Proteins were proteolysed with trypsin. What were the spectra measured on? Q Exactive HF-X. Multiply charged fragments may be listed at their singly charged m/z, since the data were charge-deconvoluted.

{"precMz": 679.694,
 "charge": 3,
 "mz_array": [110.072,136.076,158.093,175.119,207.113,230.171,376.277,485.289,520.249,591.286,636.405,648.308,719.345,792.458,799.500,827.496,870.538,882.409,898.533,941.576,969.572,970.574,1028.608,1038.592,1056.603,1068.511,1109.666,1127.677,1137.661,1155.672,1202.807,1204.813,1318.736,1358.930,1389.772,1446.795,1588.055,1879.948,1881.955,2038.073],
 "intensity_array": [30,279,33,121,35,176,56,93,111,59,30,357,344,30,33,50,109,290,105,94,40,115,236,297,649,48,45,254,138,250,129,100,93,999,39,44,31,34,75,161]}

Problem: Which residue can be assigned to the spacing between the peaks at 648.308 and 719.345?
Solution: Peak-to-peak difference 71.037; matches alanine (A), residue mass 71.037.

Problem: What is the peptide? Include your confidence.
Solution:
1) (tmt)-ARPVSSAASVYAGAGGSGSR [almost certain]

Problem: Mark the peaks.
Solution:
mz,ion
1056.603,b9
648.308,y8
719.345,y9
1038.592,b9-H2O
882.409,y10
136.076,immonium Y
1127.677,a10
1155.672,b10
1028.608,a9
230.171,intact tag
1137.661,b10-H2O
175.119,y1
520.249,y6
870.538,a7
898.533,b7
941.576,a8
1318.736,b11
485.289,b8^2
591.286,y7
827.496,b6
1068.511,y12
1446.795,b13
969.572,b8
1389.772,b12
158.093,y1-NH3
799.500,a6
636.405,b4-NH3

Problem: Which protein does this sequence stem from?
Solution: Keratin, type I cytoskeletal 18 (KRT18, P05783), residues 26 to 45.

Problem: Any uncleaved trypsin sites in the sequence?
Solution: None present.